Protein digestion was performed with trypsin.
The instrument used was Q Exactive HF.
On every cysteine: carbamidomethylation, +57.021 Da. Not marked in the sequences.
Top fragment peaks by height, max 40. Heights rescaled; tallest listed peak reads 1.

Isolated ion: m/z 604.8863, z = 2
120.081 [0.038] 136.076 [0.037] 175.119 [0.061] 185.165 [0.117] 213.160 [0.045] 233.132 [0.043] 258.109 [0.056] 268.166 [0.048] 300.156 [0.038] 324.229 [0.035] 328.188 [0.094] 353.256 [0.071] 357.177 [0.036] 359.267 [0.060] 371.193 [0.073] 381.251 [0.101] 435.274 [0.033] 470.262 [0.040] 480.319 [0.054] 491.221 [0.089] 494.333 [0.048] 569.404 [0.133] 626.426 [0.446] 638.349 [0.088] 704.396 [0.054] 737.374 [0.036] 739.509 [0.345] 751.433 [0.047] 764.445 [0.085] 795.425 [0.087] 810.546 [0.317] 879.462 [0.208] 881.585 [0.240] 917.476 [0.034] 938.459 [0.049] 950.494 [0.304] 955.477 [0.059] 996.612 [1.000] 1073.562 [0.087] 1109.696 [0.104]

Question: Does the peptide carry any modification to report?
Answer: The answer is no.

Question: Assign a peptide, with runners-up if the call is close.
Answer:
* VLDAALGPIIVK [0.99]

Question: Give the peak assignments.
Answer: {"996.612": "y10", "626.426": "y6", "739.509": "y7", "810.546": "y8", "881.585": "y9", "569.404": "y5", "185.165": "a2", "1109.696": "y11", "381.251": "internal LGPI", "328.188": "b3", "371.193": "internal LDAA", "359.267": "y3", "258.109": "internal DAA", "268.166": "internal LGP", "213.160": "b2", "470.262": "b5", "300.156": "internal LDA", "324.229": "internal PII"}

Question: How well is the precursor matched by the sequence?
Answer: Calculation gives m/z 604.8843, hence an error of +3.3 ppm.

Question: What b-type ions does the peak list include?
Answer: b2, b3 and b5.